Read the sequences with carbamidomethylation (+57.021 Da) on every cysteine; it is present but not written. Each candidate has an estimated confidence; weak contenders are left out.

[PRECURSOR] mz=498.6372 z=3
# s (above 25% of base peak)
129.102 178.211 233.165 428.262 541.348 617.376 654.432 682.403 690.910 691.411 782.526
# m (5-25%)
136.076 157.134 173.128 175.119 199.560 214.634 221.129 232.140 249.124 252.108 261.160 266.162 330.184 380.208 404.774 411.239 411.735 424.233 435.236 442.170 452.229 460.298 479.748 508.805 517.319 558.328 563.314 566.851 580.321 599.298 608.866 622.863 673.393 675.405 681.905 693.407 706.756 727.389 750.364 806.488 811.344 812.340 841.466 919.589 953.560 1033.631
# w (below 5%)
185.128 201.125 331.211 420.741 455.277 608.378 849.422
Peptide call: IFTVNHKLLPVGR
Assignment confidence: confident
Also possible: nothing close
Modifications: none; Error: +1.3 ppm; Share of listed intensity explained: 77%; Bonds covered: 12 of 12; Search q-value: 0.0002; Residues whose order the peaks leave open: none
What each peak is:
- 173.128: int TV-CO
- 175.119: y1
- 201.125: int TV
- 214.634: y4^2
- 221.129: int FT-CO
- 232.140: y2
- 233.165: a2
- 249.124: int FT
- 252.108: int NH
- 261.160: b2
- 266.162: int HK
- 331.211: y3
- 380.208: int NHK
- 411.239: y4-NH3
- 411.735: b7-H2O^2
- 420.741: b7^2
- 428.262: y4
- 452.229: int TVNH
- 460.298: y8^2
- 508.805: y9-NH3^2
- 517.319: y9^2
- 541.348: y5
- 566.851: y10^2
- 608.378: y11-H2O^2
- 608.866: y11-NH3^2
- 617.376: y11^2
- 654.432: y6
- 681.905: y12-H2O^2
- 682.403: y12-NH3^2
- 690.910: y12^2
- 691.411: y12^2 M+1
- 782.526: y7
- 919.589: y8
- 953.560: b8
- 1033.631: y9

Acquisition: The specimen is from Macaca mulatta. The sample: material: depleted plasma; health: cortical injury of primary motor cortex; time: 14 days after injury (before second infusion). Cleavage enzyme: trypsin. Acquisition: HCD on Orbitrap Fusion Lumos.